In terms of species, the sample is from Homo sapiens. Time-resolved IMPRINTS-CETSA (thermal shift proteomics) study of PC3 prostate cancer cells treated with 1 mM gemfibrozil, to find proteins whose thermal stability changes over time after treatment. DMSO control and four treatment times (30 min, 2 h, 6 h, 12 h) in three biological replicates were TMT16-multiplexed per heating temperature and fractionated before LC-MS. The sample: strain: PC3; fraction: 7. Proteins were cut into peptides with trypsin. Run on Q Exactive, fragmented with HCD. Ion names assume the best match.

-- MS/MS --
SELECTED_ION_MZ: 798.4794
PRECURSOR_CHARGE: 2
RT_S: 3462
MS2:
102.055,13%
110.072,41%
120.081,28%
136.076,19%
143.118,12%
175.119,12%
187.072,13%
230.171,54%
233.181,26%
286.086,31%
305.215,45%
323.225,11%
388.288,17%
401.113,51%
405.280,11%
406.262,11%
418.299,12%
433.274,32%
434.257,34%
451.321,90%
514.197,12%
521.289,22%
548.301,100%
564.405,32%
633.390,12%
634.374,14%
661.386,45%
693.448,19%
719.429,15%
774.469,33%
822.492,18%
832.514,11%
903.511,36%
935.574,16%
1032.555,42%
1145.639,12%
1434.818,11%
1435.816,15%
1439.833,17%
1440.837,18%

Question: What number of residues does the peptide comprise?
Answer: Residues: 8.

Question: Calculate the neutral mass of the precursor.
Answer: By the relation M = (m/z − 1.00728) × 2, M is 1594.944 Da.

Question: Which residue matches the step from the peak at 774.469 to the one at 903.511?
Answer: Difference 129.042, in line with glutamate (E) (residue mass 129.043).

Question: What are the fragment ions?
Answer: y1 = 451.321, y2 = 564.405, y3 = 693.448, y4 = 822.492, y5 = 935.574, b1 = 433.274, b2 = 548.301, b3 = 661.386, b4 = 774.469, b5 = 903.511, b6 = 1032.555, b7 = 1145.639, a1 = 405.280, a3 = 633.390, E immonium = 102.055, intact tag = 305.215

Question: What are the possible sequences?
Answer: [TMTpro]-QDILEEIK[TMTpro] (99%)